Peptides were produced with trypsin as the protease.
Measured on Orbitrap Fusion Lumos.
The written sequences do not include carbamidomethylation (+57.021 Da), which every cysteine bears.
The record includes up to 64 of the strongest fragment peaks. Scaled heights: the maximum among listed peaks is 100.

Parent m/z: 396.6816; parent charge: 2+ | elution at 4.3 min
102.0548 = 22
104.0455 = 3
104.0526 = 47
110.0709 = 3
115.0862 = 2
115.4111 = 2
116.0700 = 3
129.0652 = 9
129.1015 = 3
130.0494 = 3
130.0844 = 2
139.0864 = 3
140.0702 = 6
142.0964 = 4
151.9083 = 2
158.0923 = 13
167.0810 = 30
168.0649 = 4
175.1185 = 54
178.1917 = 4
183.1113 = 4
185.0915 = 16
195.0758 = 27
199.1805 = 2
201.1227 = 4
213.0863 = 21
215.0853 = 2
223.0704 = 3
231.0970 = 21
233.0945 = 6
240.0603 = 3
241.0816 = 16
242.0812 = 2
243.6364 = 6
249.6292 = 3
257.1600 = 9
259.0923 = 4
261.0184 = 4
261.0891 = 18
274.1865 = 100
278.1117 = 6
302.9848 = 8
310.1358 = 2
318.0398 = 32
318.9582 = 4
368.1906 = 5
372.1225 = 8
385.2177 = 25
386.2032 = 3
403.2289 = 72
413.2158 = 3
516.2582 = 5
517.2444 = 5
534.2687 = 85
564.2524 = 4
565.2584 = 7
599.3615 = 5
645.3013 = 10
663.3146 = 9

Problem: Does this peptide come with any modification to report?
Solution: No.

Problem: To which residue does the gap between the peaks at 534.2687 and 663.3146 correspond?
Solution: Observed 129.0459, residue mass 129.0426, matched to glutamate (E).

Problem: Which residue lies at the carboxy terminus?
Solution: K = lysine.

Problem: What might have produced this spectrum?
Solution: EEMQAGK
How sure: good, 85%

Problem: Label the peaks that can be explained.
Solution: 403.2289 [y_4+] | 534.2687 [y_5+ +M] | 663.3146 [y_6+ +E] | 259.0923 [b_2+ +EE] | 129.1015 [y_1-H2O+] | 130.0844 [y_1-NH3+] | 257.1600 [y_3-H2O+] | 385.2177 [y_4-H2O+] | 386.2032 [y_4-NH3+] | 517.2444 [y_5-NH3+] | 645.3013 [y_6-H2O+] | 241.0816 [b_2-H2O+] | 372.1225 [b_3-H2O+] | 102.0548 [a_1+] | 231.0970 [a_2+] | 104.0526 [imm(M)]

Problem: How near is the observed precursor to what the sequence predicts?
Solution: The calculated m/z is 396.6815, so the error is +0.4 ppm.

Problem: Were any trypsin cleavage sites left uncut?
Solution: The peptide contains none.